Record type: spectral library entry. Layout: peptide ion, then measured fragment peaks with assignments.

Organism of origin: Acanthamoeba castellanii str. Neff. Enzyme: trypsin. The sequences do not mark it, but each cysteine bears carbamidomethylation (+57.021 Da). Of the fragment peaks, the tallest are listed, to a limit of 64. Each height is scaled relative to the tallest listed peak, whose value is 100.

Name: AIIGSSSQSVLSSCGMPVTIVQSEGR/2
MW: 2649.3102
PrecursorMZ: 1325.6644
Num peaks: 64
157.134 2 a2
175.119 3 y1
185.129 4 b2
210.026 2
232.141 10 y2
329.182 2
353.219 2
355.235 2 b4
361.184 4 y3
442.267 3 b5
447.184 2
448.216 15 y4
466.310 2
511.287 4 b6-H2O
529.299 2 b6
542.257 2
558.263 3 y5-H2O
559.249 2 y5-NH3
560.267 5
576.274 23 y5
580.312 2
598.327 2 b7-H2O
615.267 2
675.343 38 y6
710.348 2
726.378 3 b8-H2O
728.359 5
744.390 6 b8
746.369 4
788.427 13 y7
799.393 4
813.410 7 b9-H2O
817.406 3
831.423 8 b9
841.446 2
859.455 2
876.463 2
889.475 31 y8
894.470 2
895.462 2
912.480 14 b10-H2O
930.490 9 b10
988.546 2 y9
1025.561 4 b11-H2O
1043.575 7 b11
1068.575 2 y10-NH3
1085.597 100 y10
1216.634 9 y11
1273.659 23 y12
1416.664 2
1433.690 23 y13
1520.722 33 y14
1548.710 2 b16-NH3
1565.722 4 b16
1589.759 2
1607.756 49 y15
1609.749 8
1702.826 3 y16-H2O
1720.839 40 y16
1722.833 7
1819.904 11 y17
1905.942 7
2034.987 2 y19
2122.059 2
How sure: very strong, 99%

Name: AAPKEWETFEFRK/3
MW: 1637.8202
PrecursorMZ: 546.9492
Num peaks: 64
102.056 6 immonium E
110.072 3
115.087 37 a2
120.081 39 immonium F
129.103 40 y1-H2O
130.065 7
130.086 3 y1-NH3
136.076 3
143.082 19 b2
147.113 3 y1
159.092 4 immonium W
175.120 5
210.026 4
221.129 5 internal TF-CO
226.155 16 internal PK
249.123 3 internal TF
267.150 3
321.666 4
322.190 5
355.198 10 internal PKE
421.256 3
450.283 22 y3
451.229 5
458.262 4
513.282 3
536.283 5
541.275 7 parent-NH3+++
561.315 6 y4-H2O
579.326 33 y4
598.300 6
624.315 5
635.352 15
642.322 6
670.320 15 internal PKEWE
683.348 4 b6
699.346 4
726.394 42 y5
743.374 3
748.436 12
753.355 8
771.367 15 internal PKEWET
809.429 3 y6-H2O
812.391 5 b7
827.442 40 y6
876.532 10
938.465 7
956.485 12 y7
995.457 5
1026.599 17
1092.615 13
1125.518 3
1142.564 16 y8
1235.585 3
1253.597 20 y9-H2O
1271.609 36 y9
1272.595 3
1301.759 19
1350.655 5
1368.655 8
1381.686 9 y10-H2O
1399.695 35 y10
1478.742 25 y11-H2O
1496.754 100 y11
1567.794 10 y12
How sure: very strong, 99%

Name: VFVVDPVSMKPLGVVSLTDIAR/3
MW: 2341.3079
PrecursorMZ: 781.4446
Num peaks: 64
105.067 4
120.081 19 immonium F
129.103 11
169.134 3 internal PV-CO
171.150 4
175.119 6 y1
197.129 4 internal PV
199.181 25
210.026 6
216.098 8
219.150 33 a2
227.176 12
247.145 55 b2
284.161 5 internal PVS
303.101 7
314.172 8 internal VVD
316.152 4
346.213 23 b3
359.240 5 y3
402.170 6
415.204 3 internal PVSM
456.292 5
461.240 5 internal FVVD
473.309 9
512.219 4
531.240 4
543.299 9 internal PVSMK
560.308 3 b5
575.317 7 y5
614.366 10
688.398 3 y6
729.385 9
775.434 17 y7
842.938 3
860.432 11
874.502 13 y8
997.495 20
1000.056 7
1030.589 10 y10
1059.530 4
1062.624 7
1068.527 5
1125.551 34
1143.666 3 y11
1161.683 4
1238.623 13
1240.730 96 y12
1368.841 15
1369.796 3
1385.679 17
1472.729 41
1562.829 6
1585.780 4
1585.827 29
1586.864 6
1685.902 10
1783.022 100 y17
1799.915 18
1898.038 35 y18
1900.966 34
1997.118 25 y19
2011.996 4
2096.180 32 y20
2116.065 18
How sure: very strong, 99%